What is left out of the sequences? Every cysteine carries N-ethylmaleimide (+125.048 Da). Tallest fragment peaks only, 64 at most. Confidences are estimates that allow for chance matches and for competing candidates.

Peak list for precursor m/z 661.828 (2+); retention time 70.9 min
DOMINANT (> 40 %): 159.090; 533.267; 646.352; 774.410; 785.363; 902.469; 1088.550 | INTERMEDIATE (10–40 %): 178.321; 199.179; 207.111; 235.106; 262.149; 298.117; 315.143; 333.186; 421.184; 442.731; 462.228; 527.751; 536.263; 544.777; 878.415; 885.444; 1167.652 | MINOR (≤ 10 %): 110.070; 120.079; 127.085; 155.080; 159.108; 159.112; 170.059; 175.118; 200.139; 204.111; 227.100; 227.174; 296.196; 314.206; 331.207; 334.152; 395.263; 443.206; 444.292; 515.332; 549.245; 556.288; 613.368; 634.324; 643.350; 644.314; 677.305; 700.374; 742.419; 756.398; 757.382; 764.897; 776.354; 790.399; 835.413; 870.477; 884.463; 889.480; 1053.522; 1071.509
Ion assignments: [(175.118, "y1 +R"), (262.149, "y2 +S"), (333.186, "y3 +A"), (462.228, "y4 +E"), (533.267, "y5 +A"), (646.352, "y6 +L"), (774.410, "y7 +Q"), (902.469, "y8 +Q"), (1088.550, "y9 +W"), (544.777, "y9++"), (235.106, "b2 +SF"), (421.184, "b3 +W"), (549.245, "b4 +Q"), (677.305, "b5 +Q"), (790.399, "b6 +L"), (756.398, "y7-H2O"), (757.382, "y7-NH3"), (884.463, "y8-H2O"), (885.444, "y8-NH3"), (442.731, "y8-H2O++"), (1071.509, "y9-NH3"), (536.263, "y9-NH3++"), (207.111, "a2"), (315.143, "WQ internal"), (334.152, "FW internal"), (443.206, "WQQ internal"), (556.288, "WQQL internal"), (120.079, "imm(F)"), (159.090, "imm(W)")]
Shortlist:
1. SFWQQLAEASR	0.99
Modifications: none | Monoisotopic mass: 1321.6415 Da | Matched intensity: 68% | Bonds covered: 9 of 10 | Order taken from the database: S1-F2

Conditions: Organisms in this study: Yarrowia lipolytica and Rhodotorula toruloides. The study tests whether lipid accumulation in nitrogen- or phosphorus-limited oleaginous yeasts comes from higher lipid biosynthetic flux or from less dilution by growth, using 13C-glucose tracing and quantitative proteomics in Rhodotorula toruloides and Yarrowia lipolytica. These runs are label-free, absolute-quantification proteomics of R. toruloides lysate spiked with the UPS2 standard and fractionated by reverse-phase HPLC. Experimental condition: strain: IFO0880; material: cells; method: label-free data-dependent acquisition, Orbitrap Fusion Lumos. The peptides result from digestion with trypsin. Fragmentation | HCD.